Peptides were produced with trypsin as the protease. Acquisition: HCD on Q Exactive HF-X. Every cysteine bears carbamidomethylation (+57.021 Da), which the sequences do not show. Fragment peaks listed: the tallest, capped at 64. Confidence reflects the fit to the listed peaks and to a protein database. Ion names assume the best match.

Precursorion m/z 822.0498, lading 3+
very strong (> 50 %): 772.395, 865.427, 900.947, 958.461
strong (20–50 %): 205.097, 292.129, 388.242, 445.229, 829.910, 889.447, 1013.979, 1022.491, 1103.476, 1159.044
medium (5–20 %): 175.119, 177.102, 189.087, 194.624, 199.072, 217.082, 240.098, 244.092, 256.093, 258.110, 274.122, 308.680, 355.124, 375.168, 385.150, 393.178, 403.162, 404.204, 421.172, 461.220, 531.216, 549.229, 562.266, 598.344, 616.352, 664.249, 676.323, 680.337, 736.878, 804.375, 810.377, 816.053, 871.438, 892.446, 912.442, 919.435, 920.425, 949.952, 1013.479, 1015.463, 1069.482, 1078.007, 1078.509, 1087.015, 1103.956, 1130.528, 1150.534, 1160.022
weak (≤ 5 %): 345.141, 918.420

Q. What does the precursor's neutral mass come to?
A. First m/z − 1.00728, then × 3: 2463.128 Da.

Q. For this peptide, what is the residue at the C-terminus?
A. R, arginine.

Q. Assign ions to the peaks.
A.
- 175.119: y_1
- 177.102: a_2
- 189.087: SE-28 internal
- 194.624: y_3(2+)
- 199.072: SE-18 internal
- 205.097: b_2
- 217.082: SE internal
- 240.098: EQ-18 internal
- 244.092: QD internal
- 258.110: EQ internal
- 274.122: b_3-18
- 292.129: b_3
- 308.680: y_5(2+)
- 345.141: SEQ internal
- 388.242: y_3
- 393.178: a_4
- 403.162: b_4-18
- 421.172: b_4
- 445.229: y_8(2+)
- 531.216: b_5-18
- 549.229: b_5
- 598.344: y_5-18
- 616.352: y_5
- 680.337: y_12(2+)
- 736.878: y_13(2+)
- 772.395: y_14(2+)
- 816.053: prec-18(3+)
- 829.910: y_15(2+)
- 865.427: y_16(2+)
- 871.438: y_8-18
- 889.447: y_8
- 900.947: y_17(2+)
- 949.952: y_18-17(2+)
- 958.461: y_18(2+)
- 1013.479: y_19-18(2+)
- 1013.979: y_19-17(2+)
- 1022.491: y_19(2+)
- 1078.007: y_20-18(2+)
- 1078.509: y_20-18(2+) isotope
- 1087.015: y_20(2+)
- 1130.528: y_21(2+)
- 1150.534: y_22-17(2+)
- 1159.044: y_22(2+)

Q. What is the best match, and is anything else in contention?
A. FGSEQDAADAINQLDGTDLDGRR
Match probability: 99%

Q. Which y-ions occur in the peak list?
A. y1, y3, y5, y8, y12, y13, y14, y15, y16, y17, y18, y19, y20, y21 and y22.

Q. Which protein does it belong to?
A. RRM domain-containing protein (Esi_0055_0022, D7G466), residues 405 to 427.

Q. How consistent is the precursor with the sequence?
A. Referenced to the computed m/z of 822.0494, the error is +0.5 ppm.